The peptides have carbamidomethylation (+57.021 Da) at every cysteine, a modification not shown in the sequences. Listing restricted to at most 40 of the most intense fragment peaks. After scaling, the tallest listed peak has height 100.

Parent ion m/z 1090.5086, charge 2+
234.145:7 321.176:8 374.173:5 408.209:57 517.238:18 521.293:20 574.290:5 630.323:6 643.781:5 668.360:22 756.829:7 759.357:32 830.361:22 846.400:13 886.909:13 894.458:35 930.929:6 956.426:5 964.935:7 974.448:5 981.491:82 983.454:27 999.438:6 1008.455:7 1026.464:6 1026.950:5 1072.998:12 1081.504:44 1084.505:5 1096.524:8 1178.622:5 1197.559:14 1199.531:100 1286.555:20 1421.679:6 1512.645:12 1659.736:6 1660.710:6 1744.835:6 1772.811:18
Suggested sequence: RSSGELESHTDSPEFISSSK - 99%
Mods: none
Molecular formula: C90H142N26O37
Precursor mass error: -0.1 ppm
Backbone bonds with an ion: 13 of 19
Neutral mass: 2179.003 Da
Order taken from the database: R1-E5, P13-E14, S19-K20
What each peak is:
  1199.531 b11
  981.491 y9
  408.209 y4
  1081.504 prec-H2O²⁺
  894.458 y8
  759.357 b7
  983.454 b9
  668.360 y6
  830.361 b15²⁺
  1286.555 b12
  521.293 y5
  1772.811 b16
  517.238 b5
  1197.559 y11
  846.400 b8
  886.909 b16²⁺
  1512.645 b14
  1096.524 y10
  321.176 y3
  964.935 b18-H2O²⁺
  1008.455 b19-H2O²⁺
  234.145 y2
  756.829 b14²⁺
  1659.736 b15
  1421.679 y13
  630.323 b6
  374.173 internal PEF
  643.781 b12²⁺
  1084.505 b10
  574.290 internal PEFIS

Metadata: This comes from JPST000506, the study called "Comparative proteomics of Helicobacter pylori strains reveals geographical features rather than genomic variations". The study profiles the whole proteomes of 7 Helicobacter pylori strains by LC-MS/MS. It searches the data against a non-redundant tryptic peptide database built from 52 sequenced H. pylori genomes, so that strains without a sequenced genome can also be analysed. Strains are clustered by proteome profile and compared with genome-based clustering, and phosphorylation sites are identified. Sample details: organism: Helicobacter pylori. enzyme=trypsin.